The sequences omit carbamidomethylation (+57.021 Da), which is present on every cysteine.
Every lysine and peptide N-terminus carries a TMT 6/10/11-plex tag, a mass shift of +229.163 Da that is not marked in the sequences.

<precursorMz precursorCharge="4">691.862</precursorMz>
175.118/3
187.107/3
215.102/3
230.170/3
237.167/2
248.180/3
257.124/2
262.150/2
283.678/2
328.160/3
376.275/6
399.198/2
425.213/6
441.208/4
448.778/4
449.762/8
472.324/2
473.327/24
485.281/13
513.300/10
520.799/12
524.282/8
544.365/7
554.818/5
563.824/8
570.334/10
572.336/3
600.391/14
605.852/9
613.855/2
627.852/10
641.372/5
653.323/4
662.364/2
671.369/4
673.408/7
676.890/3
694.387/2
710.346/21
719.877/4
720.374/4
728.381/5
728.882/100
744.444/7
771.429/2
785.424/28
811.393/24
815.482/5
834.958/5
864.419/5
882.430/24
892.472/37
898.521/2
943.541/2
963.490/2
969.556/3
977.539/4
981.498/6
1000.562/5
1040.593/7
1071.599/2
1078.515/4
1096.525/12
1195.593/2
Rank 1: GRPGTVVETQSDLVDVATGEVYSR
Conf.: 0.99
Elemental formula: C115[13C]4H195N32[15N]O42
Monoisotopic mass: 2763.4242 Da
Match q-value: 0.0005
Source protein: Uncharacterized protein (CTHT_0073170, G0SHS2)
Residues: 124-147
Measured neutral mass: 2763.419 Da
Fragment ions:
m/z 175.118: y1
m/z 187.107: VD-CO internal
m/z 215.102: VD internal
m/z 230.170: whole tag
m/z 262.150: y2
m/z 425.213: y3
m/z 448.778: b7++
m/z 513.300: b8++
m/z 524.282: y4
m/z 554.818: b9-H2O++
m/z 563.824: b9++
m/z 627.852: b10++
m/z 653.323: y5
m/z 662.364: b11-H2O++
m/z 671.369: b11++
m/z 710.346: y6
m/z 719.877: b12-H2O++
m/z 720.374: b12-NH3++
m/z 728.882: b12++
m/z 785.424: b13++
m/z 811.393: y7
m/z 834.958: b14++
m/z 864.419: y8-H2O
m/z 882.430: y8
m/z 892.472: b15++
m/z 963.490: y9-H2O
m/z 981.498: y9
m/z 1078.515: y10-H2O
m/z 1096.525: y10
m/z 1195.593: y11

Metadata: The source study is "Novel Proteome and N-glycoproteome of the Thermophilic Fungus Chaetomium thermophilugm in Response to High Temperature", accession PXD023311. organism=Thermochaetoides thermophila. The study asks how the thermophilic fungus Chaetomium thermophilum adapts to high temperature. Mycelia grown for 3 days at the minimum, optimum and maximum growth temperatures (30, 50 and 55 °C) were compared by TMT-labelled quantitative proteomics and HILIC-enriched N-glycoproteomics. Sample details: strain: CGMCC 3.17990; material: mycelium; medium: CCM medium; time: 3 days growth; temperature: 30, 50 and 55 °C mixed in one TMT set; fraction: 11. The protease used was trypsin. For these measurements the instrument was Q Exactive Plus and fragmentation was done by HCD.